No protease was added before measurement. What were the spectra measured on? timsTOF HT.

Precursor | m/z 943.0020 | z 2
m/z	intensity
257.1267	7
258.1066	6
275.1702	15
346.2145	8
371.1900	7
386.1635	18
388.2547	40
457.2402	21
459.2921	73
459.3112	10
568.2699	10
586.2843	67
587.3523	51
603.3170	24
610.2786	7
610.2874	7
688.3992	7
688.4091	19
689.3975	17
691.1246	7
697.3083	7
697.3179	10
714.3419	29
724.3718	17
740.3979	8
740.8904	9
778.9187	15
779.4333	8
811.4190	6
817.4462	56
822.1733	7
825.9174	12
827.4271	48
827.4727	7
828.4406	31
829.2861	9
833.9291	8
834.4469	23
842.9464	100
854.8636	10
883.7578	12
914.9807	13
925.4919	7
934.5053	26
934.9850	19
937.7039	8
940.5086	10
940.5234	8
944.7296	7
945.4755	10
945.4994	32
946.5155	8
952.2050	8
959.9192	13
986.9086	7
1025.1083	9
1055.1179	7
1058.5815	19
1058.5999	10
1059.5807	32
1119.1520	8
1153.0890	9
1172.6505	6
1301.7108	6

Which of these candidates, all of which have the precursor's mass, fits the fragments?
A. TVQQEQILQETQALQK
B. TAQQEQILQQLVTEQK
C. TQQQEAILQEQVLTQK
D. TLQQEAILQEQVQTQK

Choice A (TVQQEQILQETQALQK).

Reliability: almost certain, 99%
Explained peaks: 275.1702 y2+ | 388.2547 y3+ | 459.2921 y4+ | 587.3523 y5+ | 688.3992 y6+ | 817.4462 y7+ | 945.4994 y8+ | 1058.5815 y9+ | 778.9187 y13++ | 842.9464 y14++ | 457.2402 b4+ | 586.2843 b5+ | 714.3419 b6+ | 827.4271 b7+ | 940.5086 b8+ | 568.2699 b5-H2O+ | 697.3179 b6-NH3+ | 257.1267 QQ internal | 258.1066 QE internal | 371.1900 EQI internal | 386.1635 QQE internal